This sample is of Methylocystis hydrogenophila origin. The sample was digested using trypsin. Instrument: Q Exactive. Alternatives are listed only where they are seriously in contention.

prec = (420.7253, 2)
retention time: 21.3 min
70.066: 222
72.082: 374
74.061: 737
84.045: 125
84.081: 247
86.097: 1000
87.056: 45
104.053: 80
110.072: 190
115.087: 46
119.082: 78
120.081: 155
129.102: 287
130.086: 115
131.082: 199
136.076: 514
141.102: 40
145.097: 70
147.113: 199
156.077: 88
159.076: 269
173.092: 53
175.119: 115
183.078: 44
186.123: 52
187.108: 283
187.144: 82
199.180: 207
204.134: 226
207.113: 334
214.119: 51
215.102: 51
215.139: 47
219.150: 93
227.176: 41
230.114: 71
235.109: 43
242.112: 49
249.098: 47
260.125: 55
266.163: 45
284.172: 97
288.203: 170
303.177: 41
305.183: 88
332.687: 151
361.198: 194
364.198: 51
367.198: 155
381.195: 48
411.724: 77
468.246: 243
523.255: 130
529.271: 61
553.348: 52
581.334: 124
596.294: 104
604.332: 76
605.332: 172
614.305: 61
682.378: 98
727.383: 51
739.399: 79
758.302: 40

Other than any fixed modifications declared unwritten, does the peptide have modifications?
No reportable modification.

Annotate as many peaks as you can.
y1+ +K at 147.113; y2+ +G at 204.134; y3+ +Y at 367.198; y4+ +T at 468.246; y5+ +L at 581.334; y6+ +T at 682.378; y7+ +G at 739.399; b2+ +TG at 159.076; b3+ +T at 260.125; y1-H2O+ at 129.102; y1-NH3+ at 130.086; y2-H2O+ at 186.123; y2-NH3+ at 187.108; y6-H2O++ at 332.687; y7-H2O++ at 361.198; b3-H2O+ at 242.112; a1+ at 74.061; a2+ at 131.082; parent-H2O++ at 411.724; internal-TL-CO at 187.144; internal-TL at 215.139; imm. K-NH3 at 84.081; imm. L/I at 86.097; imm. Y at 136.076

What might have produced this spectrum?
TGTLTYGK (high)

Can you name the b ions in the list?
b2 and b3.

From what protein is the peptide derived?
Heavy metal translocating P-type ATPase (F7D13_05000, A0ABX6EG93, Methylocystis rosea), residues 514 to 521; the same sequence is also encoded elsewhere (other genes: 1).

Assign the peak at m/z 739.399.
m/z 739.399 is assigned as y7+, that is, the last 7 residues (GTLTYGK), charge 1+.